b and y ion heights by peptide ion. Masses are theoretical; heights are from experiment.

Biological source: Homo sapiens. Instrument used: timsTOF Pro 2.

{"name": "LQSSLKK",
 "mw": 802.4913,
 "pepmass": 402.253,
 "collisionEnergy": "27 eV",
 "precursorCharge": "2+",
 "data": [[275.208, 47.8, "y(2)"], [388.292, 91.3, "y(3)"], [416.214, 23.9, "b(4)"], [475.324, 47.8, "y(4)"], [562.356, 100.0, "y(5)"], [657.393, 54.3, "b(6)"], [690.414, 40.2, "y(6)"]]}

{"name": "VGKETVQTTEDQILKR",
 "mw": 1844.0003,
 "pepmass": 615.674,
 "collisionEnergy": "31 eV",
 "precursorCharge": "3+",
 "data": [[285.192, 55.5, "b(3)"], [303.214, 27.0, "y(2)"], [329.224, 20.4, "y(5) 2+"], [371.708, 33.6, "b(7) 2+"], [386.737, 45.3, "y(6) 2+"], [414.235, 78.1, "b(4)"], [416.298, 90.5, "y(3)"], [422.232, 38.7, "b(8) 2+"], [451.259, 64.3, "y(7) 2+"], [501.783, 67.1, "y(8) 2+"], [515.282, 7.3, "b(5)"], [529.382, 97.1, "y(4)"], [552.306, 20.4, "y(9) 2+"], [614.351, 50.3, "b(6)"], [616.336, 82.5, "y(10) 2+"], [657.441, 10.2, "y(5)"], [658.820, 35.0, "b(12) 2+"], [665.870, 66.4, "y(11) 2+"], [716.394, 29.9, "y(12) 2+"], [742.409, 67.9, "b(7)"], [771.904, 34.3, "b(14) 2+"], [772.468, 48.9, "y(6)"], [780.915, 71.5, "y(13) 2+"], [843.457, 10.9, "b(8)"], [844.963, 18.2, "y(14) 2+"], [873.473, 18.2, "y(15) 2+"], [901.510, 100.0, "y(7)"], [1002.558, 52.5, "y(8)"], [1073.547, 35.8, "b(10)"], [1103.605, 14.6, "y(9)"], [1188.574, 41.6, "b(11)"], [1231.664, 8.0, "y(10)"], [1316.633, 18.2, "b(12)"], [1330.733, 10.9, "y(11)"]]}

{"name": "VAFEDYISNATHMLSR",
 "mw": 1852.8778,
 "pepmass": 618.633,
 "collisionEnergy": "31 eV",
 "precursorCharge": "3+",
 "data": [[318.181, 11.2, "b(3)"], [447.224, 50.0, "b(4)"], [465.235, 78.6, "y(8) 2+"], [506.276, 43.9, "y(4)"], [508.751, 99.0, "y(9) 2+"], [565.293, 73.5, "y(10) 2+"], [643.334, 45.9, "y(5)"], [646.824, 100.0, "y(11) 2+"], [704.338, 90.8, "y(12) 2+"], [744.382, 53.1, "y(6)"], [815.419, 26.5, "y(7)"], [842.393, 13.3, "y(14) 2+"], [877.912, 26.5, "y(15) 2+"], [929.462, 27.5, "y(8)"], [1016.494, 11.2, "y(9)"], [1129.578, 22.4, "y(10)"], [1292.642, 41.8, "y(11)"]]}

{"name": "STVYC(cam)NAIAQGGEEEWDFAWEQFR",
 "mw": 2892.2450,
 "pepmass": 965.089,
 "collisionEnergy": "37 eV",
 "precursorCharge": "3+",
 "data": [[322.187, 25.9, "y(2)"], [450.246, 35.7, "y(3)"], [451.219, 72.3, "b(4)"], [492.240, 100.0, "y(7) 2+"], [549.754, 23.2, "y(8) 2+"], [579.289, 59.8, "y(4)"], [642.793, 37.5, "y(9) 2+"], [707.315, 25.9, "y(10) 2+"], [725.292, 32.2, "b(6)"], [765.368, 84.8, "y(5)"], [796.329, 66.1, "b(7)"], [836.405, 21.4, "y(6)"], [909.413, 34.8, "b(8)"], [980.451, 58.9, "b(9)"], [983.473, 55.4, "y(7)"], [992.927, 98.2, "y(16) 2+"], [1049.469, 41.1, "y(17) 2+"], [1084.987, 11.6, "y(18) 2+"], [1098.500, 44.7, "y(8)"], [1108.509, 34.8, "b(10)"], [1222.024, 22.3, "y(20) 2+"], [1222.552, 26.8, "b(12)"], [1284.580, 10.7, "y(9)"], [1351.595, 38.4, "b(13)"], [1353.090, 12.5, "y(22) 2+"], [1413.622, 61.6, "y(10)"], [1480.637, 19.6, "b(14)"], [1609.680, 21.4, "b(15)"], [1671.707, 10.7, "y(12)"]]}

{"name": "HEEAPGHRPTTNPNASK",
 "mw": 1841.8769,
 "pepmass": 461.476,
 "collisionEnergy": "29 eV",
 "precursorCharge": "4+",
 "data": [[234.145, 23.2, "y(2)"], [258.642, 12.6, "y(5) 2+"], [267.109, 79.5, "b(2)"], [305.182, 47.6, "y(3)"], [396.151, 79.0, "b(3)"], [419.225, 62.6, "y(4)"], [457.715, 13.4, "b(8) 2+"], [465.238, 14.0, "y(9) 2+"], [467.188, 100.0, "b(4)"], [506.241, 16.8, "b(9) 2+"], [516.278, 46.9, "y(5)"], [543.289, 32.1, "y(10) 2+"], [556.765, 24.5, "b(10) 2+"], [564.241, 13.2, "b(5)"], [607.289, 14.7, "b(11) 2+"], [621.263, 52.4, "b(6)"], [630.321, 10.5, "y(6)"], [640.329, 11.3, "y(12) 2+"], [664.311, 19.2, "b(12) 2+"], [758.322, 9.2, "b(7)"], [853.416, 5.3, "y(16) 2+"], [914.423, 17.9, "b(8)"], [929.469, 6.1, "y(9)"], [1085.570, 2.9, "y(10)"], [1327.614, 2.6, "b(12)"]]}

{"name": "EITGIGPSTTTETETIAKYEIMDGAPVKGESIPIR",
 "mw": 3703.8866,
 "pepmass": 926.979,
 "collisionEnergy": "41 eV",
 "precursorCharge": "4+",
 "data": [[243.134, 98.6, "b(2)"], [344.182, 74.3, "b(3)"], [385.256, 62.8, "y(3)"], [401.203, 95.7, "b(4)"], [450.269, 64.3, "y(8) 2+"], [514.287, 35.7, "b(5)"], [548.330, 70.0, "y(10) 2+"], [571.309, 70.0, "b(6)"], [583.848, 84.3, "y(11) 2+"], [585.372, 15.7, "y(5)"], [612.359, 95.7, "y(12) 2+"], [669.872, 81.4, "y(13) 2+"], [771.436, 17.1, "y(7)"], [791.935, 94.3, "y(15) 2+"], [899.531, 30.0, "y(8)"], [937.988, 14.3, "y(17) 2+"], [997.502, 81.4, "b(19) 2+"], [998.599, 14.3, "y(9)"], [1002.035, 100.0, "y(18) 2+"], [1037.554, 38.6, "y(19) 2+"], [1058.536, 82.9, "b(11)"], [1094.096, 61.4, "y(20) 2+"], [1095.652, 37.1, "y(10)"], [1144.620, 40.0, "y(21) 2+"], [1184.085, 14.3, "b(22) 2+"], [1187.579, 37.1, "b(12)"], [1223.711, 40.0, "y(12)"], [1259.665, 70.0, "y(23) 2+"], [1324.186, 32.9, "y(24) 2+"], [1374.710, 52.9, "y(25) 2+"], [1475.758, 40.0, "y(27) 2+"], [1519.274, 91.4, "y(28) 2+"], [1582.862, 15.7, "y(15)"]]}

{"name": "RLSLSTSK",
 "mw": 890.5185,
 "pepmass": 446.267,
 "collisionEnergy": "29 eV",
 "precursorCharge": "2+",
 "data": [[270.192, 78.8, "b(2)"], [357.224, 36.5, "b(3)"], [422.225, 78.8, "y(4)"], [470.309, 100.0, "b(4)"], [535.309, 35.3, "y(5)"], [557.341, 67.0, "b(5)"], [622.341, 14.1, "y(6)"], [658.388, 71.8, "b(6)"], [745.420, 55.3, "b(7)"]]}

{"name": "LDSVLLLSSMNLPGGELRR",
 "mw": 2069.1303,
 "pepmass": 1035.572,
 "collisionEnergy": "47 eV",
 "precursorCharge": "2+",
 "data": [[316.150, 61.4, "b(3)"], [528.303, 27.3, "b(5)"], [641.387, 54.5, "b(6)"], [754.471, 100.0, "b(7)"], [841.503, 100.0, "b(8)"]]}

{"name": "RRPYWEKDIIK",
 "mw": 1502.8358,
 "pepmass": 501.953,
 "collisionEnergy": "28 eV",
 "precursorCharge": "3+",
 "data": [[373.281, 15.4, "y(3)"], [444.727, 31.7, "b(6) 2+"], [508.775, 20.8, "b(7) 2+"], [566.288, 100.0, "b(8) 2+"], [622.830, 19.5, "b(9) 2+"], [679.372, 32.6, "b(10) 2+"], [745.445, 12.7, "y(6)"], [759.405, 13.6, "b(5)"], [888.448, 10.9, "b(6)"], [1131.569, 11.8, "b(8)"]]}